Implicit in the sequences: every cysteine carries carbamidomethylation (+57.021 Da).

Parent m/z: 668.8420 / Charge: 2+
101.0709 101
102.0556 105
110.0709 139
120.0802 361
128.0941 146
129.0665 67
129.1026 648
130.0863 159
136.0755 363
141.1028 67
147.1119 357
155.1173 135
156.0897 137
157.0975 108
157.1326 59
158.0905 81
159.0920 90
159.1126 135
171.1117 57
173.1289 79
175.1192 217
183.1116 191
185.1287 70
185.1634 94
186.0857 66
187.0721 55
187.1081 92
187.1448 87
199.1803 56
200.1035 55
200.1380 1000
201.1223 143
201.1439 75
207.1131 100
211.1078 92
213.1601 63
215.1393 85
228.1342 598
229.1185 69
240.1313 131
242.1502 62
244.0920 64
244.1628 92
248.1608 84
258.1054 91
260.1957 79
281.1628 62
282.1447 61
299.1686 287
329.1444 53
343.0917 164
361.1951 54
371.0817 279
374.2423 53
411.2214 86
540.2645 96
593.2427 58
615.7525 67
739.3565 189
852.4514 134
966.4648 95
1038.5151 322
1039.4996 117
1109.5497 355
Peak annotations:
y1	147.1119
y2	248.1608
y3	411.2214
y4	540.2645
y6	739.3565
y7	852.4514
y9	1038.5151
y10	1109.5497
b2	228.1342
b3	299.1686
y1-H2O	129.1026
y1-NH3	130.0863
b2-NH3	211.1078
b3-H2O	281.1628
b3-NH3	282.1447
a2	200.1380
int AG	129.0665
int LA-CO	157.1326
int LA	185.1287
int GE	187.0721
int AQ	200.1035
int LAG	242.1502
int AQE	329.1444
imm Q	101.0709
imm E	102.0556
imm Y	136.0755
a2 isotope	201.1439
Proposed peptide: NLAGEIAQEYTK (confidence 99%)
Chemical formula: C58H93N15O21
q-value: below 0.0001
From protein: 26S proteasome non-ATPase regulatory subunit 2 homolog A (RPN1A, Q9SIV2)
Species: Arabidopsis thaliana
Precursor neutral mass: 1335.669 Da
Order taken from the database: N1-L2, G4-E5, A7-Q8

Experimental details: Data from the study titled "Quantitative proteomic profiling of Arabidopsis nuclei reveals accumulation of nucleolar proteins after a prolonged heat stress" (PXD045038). The sample derives from Arabidopsis thaliana. enzyme=trypsin. Tandem mass spectra were obtained on Q Exactive Plus.